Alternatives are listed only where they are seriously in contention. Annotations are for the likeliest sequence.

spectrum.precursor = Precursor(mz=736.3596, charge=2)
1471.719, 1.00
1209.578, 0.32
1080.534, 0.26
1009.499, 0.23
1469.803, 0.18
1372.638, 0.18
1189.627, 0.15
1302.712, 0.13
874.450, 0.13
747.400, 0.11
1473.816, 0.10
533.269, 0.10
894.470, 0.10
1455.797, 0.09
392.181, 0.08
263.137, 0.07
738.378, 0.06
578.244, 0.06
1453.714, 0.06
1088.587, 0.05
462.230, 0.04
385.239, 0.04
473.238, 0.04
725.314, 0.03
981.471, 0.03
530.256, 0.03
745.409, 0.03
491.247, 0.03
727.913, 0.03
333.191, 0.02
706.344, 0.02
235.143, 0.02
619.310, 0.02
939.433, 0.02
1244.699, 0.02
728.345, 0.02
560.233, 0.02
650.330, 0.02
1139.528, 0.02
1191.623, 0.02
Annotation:
333.191: y2 +WK
462.230: y3 +E
533.269: y4 +A
747.400: y5 +K[+86.0368]
894.470: y6 +F
1009.499: y7 +D
1080.534: y8 +A
1209.578: y9 +E
1372.638: y10 +Y
263.137: b2 +VY
392.181: b3 +E
578.244: b5 +AD
725.314: b6 +F
939.433: b7 +K[+86.0368]
1139.528: b9 +AE
560.233: b5-18
235.143: a2
Top candidate: VYEADFK[+86.0368]AEWK
Match confidence: 0.90
Modified residues: hydroxyisobutyrylation on K7; Monoisotopic mass: 1470.7031 Da; Bond coverage: 9 of 10; Protein's organism: Mus musculus; Order not fixed by the main ion series: W10-K11

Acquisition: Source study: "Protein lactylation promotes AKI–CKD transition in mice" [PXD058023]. Species sampled: Mus musculus. Conditions of this sample: material: kidney. Digestion protease: trypsin. The experiment used timsTOF Pro as its mass spectrometer. Where isotope peaks gave a fragment's charge, it was converted to its singly charged m/z.